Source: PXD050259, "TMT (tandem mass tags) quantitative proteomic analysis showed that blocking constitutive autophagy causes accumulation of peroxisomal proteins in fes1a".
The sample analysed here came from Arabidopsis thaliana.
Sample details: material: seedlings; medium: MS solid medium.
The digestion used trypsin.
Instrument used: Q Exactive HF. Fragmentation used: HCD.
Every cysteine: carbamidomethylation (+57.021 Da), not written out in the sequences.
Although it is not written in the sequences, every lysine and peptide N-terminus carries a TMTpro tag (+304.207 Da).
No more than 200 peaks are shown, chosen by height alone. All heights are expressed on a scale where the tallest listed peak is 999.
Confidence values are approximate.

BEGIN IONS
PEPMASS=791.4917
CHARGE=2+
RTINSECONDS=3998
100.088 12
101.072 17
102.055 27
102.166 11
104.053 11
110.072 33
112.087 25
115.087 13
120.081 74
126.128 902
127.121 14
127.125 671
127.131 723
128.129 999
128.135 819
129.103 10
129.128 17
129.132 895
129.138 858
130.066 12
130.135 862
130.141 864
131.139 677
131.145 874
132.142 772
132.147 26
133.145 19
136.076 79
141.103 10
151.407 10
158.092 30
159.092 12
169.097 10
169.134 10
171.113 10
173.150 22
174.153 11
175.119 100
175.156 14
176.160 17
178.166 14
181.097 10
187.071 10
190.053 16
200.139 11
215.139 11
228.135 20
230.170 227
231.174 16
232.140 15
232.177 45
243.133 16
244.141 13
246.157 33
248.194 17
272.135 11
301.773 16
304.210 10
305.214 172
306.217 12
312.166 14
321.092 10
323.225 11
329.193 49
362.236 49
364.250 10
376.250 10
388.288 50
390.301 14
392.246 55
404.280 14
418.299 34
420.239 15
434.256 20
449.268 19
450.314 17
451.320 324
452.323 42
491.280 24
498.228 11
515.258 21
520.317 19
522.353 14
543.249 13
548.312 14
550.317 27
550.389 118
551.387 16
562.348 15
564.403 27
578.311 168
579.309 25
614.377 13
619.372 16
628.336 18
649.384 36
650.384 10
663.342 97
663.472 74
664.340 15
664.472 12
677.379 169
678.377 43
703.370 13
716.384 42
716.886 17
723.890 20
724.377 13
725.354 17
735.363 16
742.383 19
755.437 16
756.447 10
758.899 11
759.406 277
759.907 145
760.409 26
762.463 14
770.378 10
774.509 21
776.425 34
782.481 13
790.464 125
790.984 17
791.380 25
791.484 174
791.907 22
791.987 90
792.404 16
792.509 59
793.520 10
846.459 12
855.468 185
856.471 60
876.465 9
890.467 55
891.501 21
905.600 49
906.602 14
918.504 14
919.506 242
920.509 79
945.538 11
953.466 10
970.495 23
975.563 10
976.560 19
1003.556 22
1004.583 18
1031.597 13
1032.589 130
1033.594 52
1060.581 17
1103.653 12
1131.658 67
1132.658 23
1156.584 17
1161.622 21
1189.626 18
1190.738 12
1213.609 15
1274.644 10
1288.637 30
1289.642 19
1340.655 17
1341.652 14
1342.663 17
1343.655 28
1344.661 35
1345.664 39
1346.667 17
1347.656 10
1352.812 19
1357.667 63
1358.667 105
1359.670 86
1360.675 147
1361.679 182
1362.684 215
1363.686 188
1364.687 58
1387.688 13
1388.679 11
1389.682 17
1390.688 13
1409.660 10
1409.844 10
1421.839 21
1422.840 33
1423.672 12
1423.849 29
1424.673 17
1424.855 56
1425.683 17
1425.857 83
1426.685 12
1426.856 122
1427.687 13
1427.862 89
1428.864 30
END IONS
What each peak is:
451.320 y1
550.389 y2
663.472 y3
905.600 y5
1190.738 y8
392.246 b1
449.268 b2
578.311 b3
677.379 b4
919.506 b6
1032.589 b7
1131.658 b8
774.509 y4-H2O
364.250 a1
550.317 a3
649.384 a4
782.481 precursor-H2O^2
791.484 precursor^2
102.055 imm E
305.214 cleaved tag
126.128 tag reporter
127.121 tag reporter
127.125 tag reporter
127.131 tag reporter
128.129 tag reporter
128.135 tag reporter
129.128 tag reporter
129.132 tag reporter
129.138 tag reporter
130.135 tag reporter
130.141 tag reporter
131.139 tag reporter
131.145 tag reporter
132.142 tag reporter
132.147 tag reporter
133.145 tag reporter
306.217 cleaved tag 13C
452.323 y1 13C
551.387 y2 13C
579.309 b3 13C
650.384 a4 13C
664.472 y3 13C
678.377 b4 13C
791.987 precursor^2 13C
906.602 y5 13C
920.509 b6 13C
1033.594 b7 13C
1132.658 b8 13C
Top candidate: SGEVLEIVK
Confidence in the match: high, 99%
Mods: only the fixed ones
Precursor mass error: +3.4 ppm
Intensity explained: 71%
Cleavages seen: 7 of 8
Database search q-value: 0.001
Measured neutral mass: 1580.969 Da
Order not shown by the fragments: L5-E6